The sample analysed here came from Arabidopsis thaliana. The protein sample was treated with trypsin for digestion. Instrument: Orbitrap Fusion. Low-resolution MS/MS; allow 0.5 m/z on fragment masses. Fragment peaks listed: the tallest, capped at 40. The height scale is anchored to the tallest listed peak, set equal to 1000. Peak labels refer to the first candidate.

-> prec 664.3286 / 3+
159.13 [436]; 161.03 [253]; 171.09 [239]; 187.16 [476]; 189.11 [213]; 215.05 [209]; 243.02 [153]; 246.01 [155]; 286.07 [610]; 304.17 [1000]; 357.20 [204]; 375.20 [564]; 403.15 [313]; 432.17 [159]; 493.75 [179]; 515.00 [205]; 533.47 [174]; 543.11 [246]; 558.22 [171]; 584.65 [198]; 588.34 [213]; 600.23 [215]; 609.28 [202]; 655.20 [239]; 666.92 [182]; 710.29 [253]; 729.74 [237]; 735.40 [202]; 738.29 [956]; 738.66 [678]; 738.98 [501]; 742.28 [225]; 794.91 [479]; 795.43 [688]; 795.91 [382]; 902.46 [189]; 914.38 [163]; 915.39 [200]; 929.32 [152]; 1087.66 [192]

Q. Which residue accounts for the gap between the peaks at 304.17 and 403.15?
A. A difference of 98.98 is observed; it matches valine (V), residue mass 99.07.

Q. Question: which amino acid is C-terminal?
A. Lysine, written K.

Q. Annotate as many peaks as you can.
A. 246.01 y2 +VK, 588.34 y5 +TLQ, 735.40 y6 +F, 929.32 y7 +H(cam), 1087.66 y9 +GT, 609.28 y10²⁺ +E, 710.29 y12²⁺ +SD, 738.29 y13²⁺ +G, 794.91 y14²⁺ +I, 189.11 b2 +TS, 304.17 b3 +D, 403.15 b4 +V, 171.09 b2-H2O, 286.07 b3-H2O, 161.03 a2, 914.38 b17-NH3²⁺ or b17-H2O²⁺

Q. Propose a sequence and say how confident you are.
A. TSDVIGSDEGTH(cam)FTLQVK (0.85)

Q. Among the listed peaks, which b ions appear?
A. b2, b3 and b4.

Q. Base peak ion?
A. The m/z 304.17 peak is b3, meaning the first 3 residues (TSD), charge 1+.

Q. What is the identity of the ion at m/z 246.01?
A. The ion y2 gives the peak at m/z 246.01; it corresponds to the last 2 residues (VK), charge 1+.